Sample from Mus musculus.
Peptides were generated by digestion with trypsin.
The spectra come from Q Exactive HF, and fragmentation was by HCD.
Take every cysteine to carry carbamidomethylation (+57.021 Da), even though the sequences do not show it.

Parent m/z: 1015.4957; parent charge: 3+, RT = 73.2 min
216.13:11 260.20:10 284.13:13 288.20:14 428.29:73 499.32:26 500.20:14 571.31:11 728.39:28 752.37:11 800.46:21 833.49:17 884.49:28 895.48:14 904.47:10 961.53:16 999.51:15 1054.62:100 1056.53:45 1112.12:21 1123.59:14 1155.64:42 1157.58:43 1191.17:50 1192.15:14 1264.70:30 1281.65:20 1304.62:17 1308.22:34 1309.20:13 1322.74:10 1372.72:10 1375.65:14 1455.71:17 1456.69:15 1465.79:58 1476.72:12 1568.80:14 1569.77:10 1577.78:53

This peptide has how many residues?
28 amino acid residues.

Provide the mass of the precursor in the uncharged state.
Take the m/z, subtract 1.00728, multiply what remains by 3, and you get 3043.465 Da.

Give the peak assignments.
b2	216.13
y2	260.20
internal DAP	284.13
b4	428.29
y5	499.32
y7	728.39
b7	833.49
y9	884.49
b8	961.53
y10	999.51
y11	1056.53
y12	1157.58
y13	1304.62
y14	1375.65
b12	1455.71
y15	1476.72
b13	1568.80

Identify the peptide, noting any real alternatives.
{"SKIVEYLQSYDEITAM[+15.9949]TGDGVNDAPALK": "high"}

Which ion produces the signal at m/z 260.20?
The ion observed at m/z 260.20 is y2. It represents the last 2 residues (LK), charge 1+.

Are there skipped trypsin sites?
Missed after K2; count 1.

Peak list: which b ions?
b2, b4, b7, b8, b12 and b13.

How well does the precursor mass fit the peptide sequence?
The expected m/z is 1015.4971, making the error -1.4 ppm.